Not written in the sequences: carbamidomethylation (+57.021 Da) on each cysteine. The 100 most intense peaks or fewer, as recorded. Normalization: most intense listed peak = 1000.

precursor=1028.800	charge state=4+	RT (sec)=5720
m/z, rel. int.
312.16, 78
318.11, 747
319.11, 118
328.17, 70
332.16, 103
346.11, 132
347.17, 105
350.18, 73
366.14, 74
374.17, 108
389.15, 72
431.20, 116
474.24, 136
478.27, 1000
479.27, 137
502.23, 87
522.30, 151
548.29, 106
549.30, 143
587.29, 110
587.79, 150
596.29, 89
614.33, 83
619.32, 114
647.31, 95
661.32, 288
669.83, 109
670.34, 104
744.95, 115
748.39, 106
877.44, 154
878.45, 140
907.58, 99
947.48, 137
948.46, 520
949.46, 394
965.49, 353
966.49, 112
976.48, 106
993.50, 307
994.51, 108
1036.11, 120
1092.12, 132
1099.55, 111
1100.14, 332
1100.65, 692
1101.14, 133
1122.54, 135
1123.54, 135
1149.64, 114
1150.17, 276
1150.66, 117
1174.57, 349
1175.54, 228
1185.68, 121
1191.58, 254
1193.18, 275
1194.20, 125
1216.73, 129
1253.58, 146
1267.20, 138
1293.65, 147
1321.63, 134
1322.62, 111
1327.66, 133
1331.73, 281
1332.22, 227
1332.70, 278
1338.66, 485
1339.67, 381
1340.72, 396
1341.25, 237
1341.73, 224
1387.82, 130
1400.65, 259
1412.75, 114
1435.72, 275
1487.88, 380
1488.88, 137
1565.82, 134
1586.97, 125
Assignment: QFAPIHAEAPEFIEM[+15.9949]SVEQEILVTGIKVVDLLAPYAK - fairly high
Elemental formula: C190H299N43O56S
Monoisotopic mass: 4111.1592 Da
Matched intensity: 46%
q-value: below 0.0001
Protein match: ATP synthase F(1) complex catalytic subunit beta, mitochondrial (Atp5f1b, P56480)
Taxon: Mus musculus
Measured neutral mass: 4111.171 Da
Residues the ladder does not order: Q1-A3, P4-A9, P10-E11, I13-M15, S16-V17, E18-L22, T24-I26, K27-L32, P34-K37
Peaks accounted for: 478.27 (y4), 549.30 (y5), 1216.73 (y11), 1487.88 (y14), 1586.97 (y15), 1100.14 (y20++), 1193.18 (y22++), 347.17 (b3), 965.49 (b9), 1191.58 (b11), 596.29 (b11++), 1338.66 (b12), 669.83 (b12++), 1565.82 (y28-NH3++), 947.48 (b9-H2O), 948.46 (b9-NH3), 474.24 (b9-H2O++), 1174.57 (b11-NH3), 587.29 (b11-H2O++), 587.79 (b11-NH3++), 1321.63 (b12-NH3), 661.32 (b12-NH3++), 332.16 (int. APY), 374.17 (int. PEF), 619.32 (int. PIHAEA), 479.27 (y4 isotope), 670.34 (b12++ isotope), 949.46 (b9-NH3 isotope), 966.49 (b9 isotope), 1339.67 (b12 isotope), 1488.88 (y14 isotope)

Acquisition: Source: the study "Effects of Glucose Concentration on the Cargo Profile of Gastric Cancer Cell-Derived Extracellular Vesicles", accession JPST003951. Biological source: Mus musculus. The study asks how glucose availability shapes the cargo of extracellular vesicles released by gastric cancer cells. GAN-KP mouse gastric cancer cells were cultured in normal glucose, high glucose or long-term high glucose (a model of chronic diabetes), and EVs from the conditioned media were profiled by proteomics and transcriptomics. The sample: strain: GAN-KP gastric cancer cells; material: extracellular vesicles from conditioned medium. Peptides were produced with trypsin as the protease. MS/MS acquired on Q Exactive.